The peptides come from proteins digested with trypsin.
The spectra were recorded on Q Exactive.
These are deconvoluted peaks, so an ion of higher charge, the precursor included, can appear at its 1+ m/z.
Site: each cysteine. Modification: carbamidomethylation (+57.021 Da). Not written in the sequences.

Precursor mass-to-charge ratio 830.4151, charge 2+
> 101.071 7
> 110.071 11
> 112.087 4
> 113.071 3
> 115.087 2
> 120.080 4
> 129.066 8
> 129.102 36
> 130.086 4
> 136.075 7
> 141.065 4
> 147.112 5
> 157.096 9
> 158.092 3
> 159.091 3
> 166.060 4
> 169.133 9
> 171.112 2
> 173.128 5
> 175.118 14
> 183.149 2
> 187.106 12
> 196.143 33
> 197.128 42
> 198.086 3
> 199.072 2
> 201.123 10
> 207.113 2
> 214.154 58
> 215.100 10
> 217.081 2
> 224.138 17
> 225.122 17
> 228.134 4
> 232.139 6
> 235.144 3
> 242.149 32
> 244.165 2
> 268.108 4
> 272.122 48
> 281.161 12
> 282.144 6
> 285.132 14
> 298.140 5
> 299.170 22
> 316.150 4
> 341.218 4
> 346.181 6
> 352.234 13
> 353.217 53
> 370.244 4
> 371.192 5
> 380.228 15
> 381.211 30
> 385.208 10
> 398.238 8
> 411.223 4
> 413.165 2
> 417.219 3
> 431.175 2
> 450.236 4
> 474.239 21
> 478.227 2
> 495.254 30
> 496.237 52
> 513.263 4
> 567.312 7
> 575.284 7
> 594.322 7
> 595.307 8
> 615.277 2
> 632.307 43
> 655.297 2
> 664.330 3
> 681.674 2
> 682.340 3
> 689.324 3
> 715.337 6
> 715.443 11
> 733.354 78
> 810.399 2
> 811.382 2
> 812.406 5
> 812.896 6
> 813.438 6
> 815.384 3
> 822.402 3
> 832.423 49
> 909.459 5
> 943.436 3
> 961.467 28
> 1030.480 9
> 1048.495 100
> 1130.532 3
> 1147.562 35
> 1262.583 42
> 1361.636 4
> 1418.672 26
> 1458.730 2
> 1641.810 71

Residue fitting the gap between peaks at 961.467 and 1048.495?
Difference 87.028, in line with serine (S) (residue mass 87.032).

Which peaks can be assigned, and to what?
y1 +R (175.118), y2 +G (232.139), y3 +N (346.181), y4 +A (417.219), y5 +G (474.239), y6 +T (575.284), y7 +G (632.307), y8 +T (733.354), y9 +V (832.423), y10 +E (961.467), y11 +S (1048.495), y12 +V (1147.562), y13 +D (1262.583), y15 +GV (1418.672), b2 +QL (242.149), b3 +G (299.170), b4 +V (398.238), b5 +D (513.263), y1-NH3 (158.092), y7-NH3 (615.277), y8-H2O (715.337), y11-H2O (1030.480), y12-NH3 (1130.532), b2-H2O (224.138), b2-NH3 (225.122), b3-H2O (281.161), b3-NH3 (282.144), b4-H2O (380.228), b4-NH3 (381.211), b5-H2O (495.254), b5-NH3 (496.237), b6-H2O (594.322), b6-NH3 (595.307), b7-NH3 (682.340), b8-H2O (810.399), b8-NH3 (811.382), b9-H2O (909.459), a1 (101.071), a2 (214.154), a4 (370.244), internal GA (129.066), internal GV-CO (129.102), internal GV (157.096), internal LG (171.112), internal VT-CO (173.128), internal VS (187.106), internal VT (201.123), internal VD (215.100), internal SE (217.081), internal GVD (272.122), internal VSE-H2O (298.140), internal VSE (316.150), internal GVDV (371.192), internal LGVD (385.208), internal DVSE (431.175), immonium R-NH3 (112.087)

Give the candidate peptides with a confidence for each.
QLGVDVSEVTGTGANGR (confident)

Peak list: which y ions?
y1, y2, y3, y4, y5, y6, y7, y8, y9, y10, y11, y12, y13 and y15.

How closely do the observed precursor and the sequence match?
Theoretical m/z = 830.4185, thus error = -4.1 ppm.

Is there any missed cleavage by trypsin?
Missed cleavages: none.